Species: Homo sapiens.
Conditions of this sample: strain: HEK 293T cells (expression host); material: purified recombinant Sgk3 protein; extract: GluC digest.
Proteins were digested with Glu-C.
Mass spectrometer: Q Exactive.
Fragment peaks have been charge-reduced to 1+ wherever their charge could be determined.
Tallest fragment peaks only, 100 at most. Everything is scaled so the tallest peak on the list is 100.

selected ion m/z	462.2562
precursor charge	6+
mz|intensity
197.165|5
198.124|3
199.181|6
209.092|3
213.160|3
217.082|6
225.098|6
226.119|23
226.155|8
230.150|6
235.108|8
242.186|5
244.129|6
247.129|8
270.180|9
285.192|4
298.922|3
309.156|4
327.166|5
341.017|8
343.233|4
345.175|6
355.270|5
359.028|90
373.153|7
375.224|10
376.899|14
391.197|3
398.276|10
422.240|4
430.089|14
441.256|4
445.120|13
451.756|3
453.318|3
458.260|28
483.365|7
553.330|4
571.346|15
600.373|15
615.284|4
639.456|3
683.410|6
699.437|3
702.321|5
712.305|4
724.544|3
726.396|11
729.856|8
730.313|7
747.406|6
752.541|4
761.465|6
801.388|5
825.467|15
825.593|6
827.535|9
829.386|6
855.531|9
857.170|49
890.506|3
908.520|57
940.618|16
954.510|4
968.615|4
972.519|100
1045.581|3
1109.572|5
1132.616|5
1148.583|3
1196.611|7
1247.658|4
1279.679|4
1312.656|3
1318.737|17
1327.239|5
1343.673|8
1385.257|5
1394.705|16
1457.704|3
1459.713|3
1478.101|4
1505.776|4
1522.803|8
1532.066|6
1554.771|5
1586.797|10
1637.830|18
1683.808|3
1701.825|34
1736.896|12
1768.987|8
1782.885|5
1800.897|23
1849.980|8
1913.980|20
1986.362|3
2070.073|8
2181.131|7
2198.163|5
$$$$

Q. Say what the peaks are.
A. 247.13 = y2, 375.22 = y3, 600.37 = y5, 747.41 = y6, 972.52 = y8, 1109.57 = y9, 1196.61 = y10, 1343.67 = y11, 729.86 = y12++, 1586.80 = y13, 1701.83 = y14, 1800.90 = y15, 1913.98 = y16, 2070.07 = y18, 2198.16 = y19, 1327.24 = y23++, 217.08 = b2, 345.18 = b3, 458.26 = b4, 571.35 = b5, 699.44 = b6, 855.53 = b8, 968.62 = b9, 683.41 = y6-CH4SO, 908.52 = y8-CH4SO, 954.51 = y8-H2O, 1045.58 = y9-CH4SO, 1132.62 = y10-CH4SO, 1279.68 = y11-CH4SO, 1394.71 = y12-CH4SO, 1522.80 = y13-CH4SO, 1637.83 = y14-CH4SO, 1683.81 = y14-H2O, 1736.90 = y15-CH4SO, 1782.89 = y15-H2O, 1849.98 = y16-CH4SO, 2181.13 = y19-NH3, 1318.74 = y23-NH3++, 327.17 = b3-H2O, 553.33 = b5-H2O, 827.54 = a8, 940.62 = a9, 270.18 = int GVI, 285.19 = int KGV, 343.23 = int TKL, 355.27 = int KLI, 373.15 = int PQM(ox), 391.20 = int KDF, 398.28 = int IKGV, 453.32 = int PKKV, 483.37 = int KLIK, 726.40 = int PQM(ox)PKK

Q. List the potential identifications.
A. DTKLIKGVIVDKDFSHPQM(ox)PKKVE, 99%

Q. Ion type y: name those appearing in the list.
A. y2, y3, y5, y6, y8, y9, y10, y11, y12, y13, y14, y15, y16, y18, y19 and y23.

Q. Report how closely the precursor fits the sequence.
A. That is an error of -0.3 ppm, since the calculated m/z is 462.2563.